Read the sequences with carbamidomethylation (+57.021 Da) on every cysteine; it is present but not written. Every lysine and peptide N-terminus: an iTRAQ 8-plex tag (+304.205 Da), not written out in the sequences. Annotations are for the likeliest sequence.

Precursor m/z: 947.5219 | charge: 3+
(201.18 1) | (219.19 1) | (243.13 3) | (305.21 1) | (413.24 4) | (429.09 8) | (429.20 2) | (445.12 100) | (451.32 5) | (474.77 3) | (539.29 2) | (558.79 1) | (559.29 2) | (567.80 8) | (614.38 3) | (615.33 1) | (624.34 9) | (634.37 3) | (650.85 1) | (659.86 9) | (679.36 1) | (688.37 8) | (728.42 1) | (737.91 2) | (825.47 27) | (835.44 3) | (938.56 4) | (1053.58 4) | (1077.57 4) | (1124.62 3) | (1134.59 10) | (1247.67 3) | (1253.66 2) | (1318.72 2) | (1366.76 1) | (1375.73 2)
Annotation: [(451.32, "y1"), (614.38, "y2"), (728.42, "y3"), (825.47, "y4"), (413.24, "y4++"), (938.56, "y5"), (1053.58, "y6"), (1124.62, "y7"), (1253.66, "y8"), (1366.76, "y9"), (634.37, "b3"), (835.44, "b5"), (1077.57, "b7"), (1134.59, "b8"), (1247.67, "b9"), (1318.72, "b10"), (1375.73, "b11"), (429.20, "int(LEAD)"), (305.21, "tag ion")]
Leading candidate: SLESNLEGLAGVLEADLPNYK 0.99
Calculated mass: 2839.5429 Da; Intensity explained: 35%; Cleavages seen: 16 of 20; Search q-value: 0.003; Protein match: Nuclear cap-binding protein subunit 1 (Ncbp1, Q56A27); Stretches of unproven order: S1-E3, S4-N5, L6-E7

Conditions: Sample from Rattus rattus. Proteolytic enzyme: trypsin. Setup: LTQ Orbitrap Velos, HCD.